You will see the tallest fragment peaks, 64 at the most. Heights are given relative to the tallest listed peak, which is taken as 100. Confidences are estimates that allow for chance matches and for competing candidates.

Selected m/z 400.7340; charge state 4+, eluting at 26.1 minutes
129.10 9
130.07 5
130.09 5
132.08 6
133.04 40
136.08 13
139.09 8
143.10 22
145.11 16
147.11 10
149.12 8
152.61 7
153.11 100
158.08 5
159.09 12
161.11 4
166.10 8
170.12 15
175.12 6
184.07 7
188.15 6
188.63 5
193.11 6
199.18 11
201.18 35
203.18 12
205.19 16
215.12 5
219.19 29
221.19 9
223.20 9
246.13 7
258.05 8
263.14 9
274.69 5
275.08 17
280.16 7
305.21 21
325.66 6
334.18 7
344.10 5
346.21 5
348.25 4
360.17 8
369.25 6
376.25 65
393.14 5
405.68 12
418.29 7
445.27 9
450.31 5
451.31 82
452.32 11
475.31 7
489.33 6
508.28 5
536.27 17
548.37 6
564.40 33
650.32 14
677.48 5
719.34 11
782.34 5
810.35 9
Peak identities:
- y1+, 451.31
- y2+, 564.40
- y3+, 677.48
- b1+, 376.25
- b2+, 536.27
- b3+, 650.32
- b4+, 810.35
- a1+, 348.25
- a2+, 508.28
- immonium C(cam), 133.04
- cleaved tag, 305.21
Peptide candidates:
1) [iTRAQ8plex]-AC[Carbamidomethyl]NC[Carbamidomethyl]LLLK[iTRAQ8plex] - 0.99
Mods: an iTRAQ 8-plex tag on the N-terminus, carbamidomethylation on C2, carbamidomethylation on C4 and an iTRAQ 8-plex tag on K8; Chemical formula: C55[13C]14H122N18[15N]2O18S2; Calculated monoisotopic mass: 1598.9098 Da; Intensity explained: 34%; Neutral mass: 1598.907 Da

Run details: Proteins were subjected to digestion with trypsin. The instrument in this experiment was Q Exactive.